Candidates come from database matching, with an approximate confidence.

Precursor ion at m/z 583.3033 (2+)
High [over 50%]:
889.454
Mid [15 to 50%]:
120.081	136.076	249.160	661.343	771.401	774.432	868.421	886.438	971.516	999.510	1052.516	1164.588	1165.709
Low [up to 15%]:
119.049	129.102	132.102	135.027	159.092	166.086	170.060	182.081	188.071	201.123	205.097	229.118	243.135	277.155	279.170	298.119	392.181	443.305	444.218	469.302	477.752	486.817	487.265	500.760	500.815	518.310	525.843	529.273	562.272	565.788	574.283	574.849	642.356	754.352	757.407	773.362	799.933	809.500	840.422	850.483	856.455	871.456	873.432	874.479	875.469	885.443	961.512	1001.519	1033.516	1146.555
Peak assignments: y1 +W 205.097, y4 +RNS 562.272, y5 +V 661.343, y6 +I 774.432, y7 +D 889.454, y8 +Y 1052.516, b2 +IY 277.155, b3 +D 392.181, b7 874.479, b8 +S 961.512, a2 249.160, internal-DI-CO 201.123, internal-DI 229.118, imm(Y) 136.076, imm(W) 159.092
Leading candidate: IYDIVRNSW (99%)
Modifications: none
Elemental formula: C54H80N14O15
Monoisotopic mass: 1164.5928 Da
Intensity explained: 44%
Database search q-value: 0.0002
From protein: Muskelin (MKLN1, Q9UL63)
Taxon: Homo sapiens
Observed mass: 1164.592 Da
Residues the ladder does not order: R6-N7
Further peaks fit a co-eluting peptide: REKDLEDLF, charge 2, m/z 582.80; its peaks: y1 166.086, y2 279.170, b4 529.273, b5 642.356, b6 771.401, b8 999.510

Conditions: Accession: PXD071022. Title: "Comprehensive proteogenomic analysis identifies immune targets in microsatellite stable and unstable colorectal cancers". organism=Homo sapiens. Experimental condition: material: primary tumor tissue (large intestine); clinical group: colorectal adenocarcinoma; extract: HLA class I peptides (W6/32 immunoprecipitation). There was no protease digestion in this experiment. Spectrometer: Orbitrap Ascend.